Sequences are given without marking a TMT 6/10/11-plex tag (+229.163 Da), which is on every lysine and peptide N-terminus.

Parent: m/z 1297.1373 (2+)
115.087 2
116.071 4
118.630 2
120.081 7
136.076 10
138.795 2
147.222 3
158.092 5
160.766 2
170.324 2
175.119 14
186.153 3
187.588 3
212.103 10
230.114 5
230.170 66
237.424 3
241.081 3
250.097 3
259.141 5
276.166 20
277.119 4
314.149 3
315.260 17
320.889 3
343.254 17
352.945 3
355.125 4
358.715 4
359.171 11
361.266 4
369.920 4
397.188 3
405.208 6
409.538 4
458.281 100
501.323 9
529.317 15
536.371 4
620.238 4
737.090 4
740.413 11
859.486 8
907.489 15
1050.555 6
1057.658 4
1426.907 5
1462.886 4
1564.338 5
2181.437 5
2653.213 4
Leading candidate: LDAPNFYYTQEDILFEETR
Confidence: very high
Modified residues: only the fixed ones
Mass error: +0.5 ppm
Bond coverage: 8 of 18
From protein: Mitochondrial peripheral inner membrane protein (KIW84_051391, A0A9D4WPD0)
Protein positions: 173-191
Protein's organism: Pisum sativum
Precursor neutral mass: 2592.260 Da
Stretches of unproven order: P4-N5, F6-D12, I13-E16
Interpreted peaks:
120.08: immonium F
136.08: immonium Y
158.09: y1-NH3
175.12: y1
212.10: internal PN
230.11: internal TQ
230.17: tag ion
259.14: y2-NH3
276.17: y2
277.12: internal FE
315.26: a1
343.25: b1
359.17: internal PNF
405.21: y3
458.28: b2
501.32: a3
529.32: b3
740.41: b5
907.49: y7

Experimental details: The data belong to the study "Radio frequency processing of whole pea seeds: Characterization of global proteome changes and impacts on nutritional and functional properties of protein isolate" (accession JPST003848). Sample: Lathyrus oleraceus subsp. oleraceus. Experimental condition: material: seed protein isolate. The sample was digested using trypsin. Mass spectrometer Q Exactive, fragmentation HCD.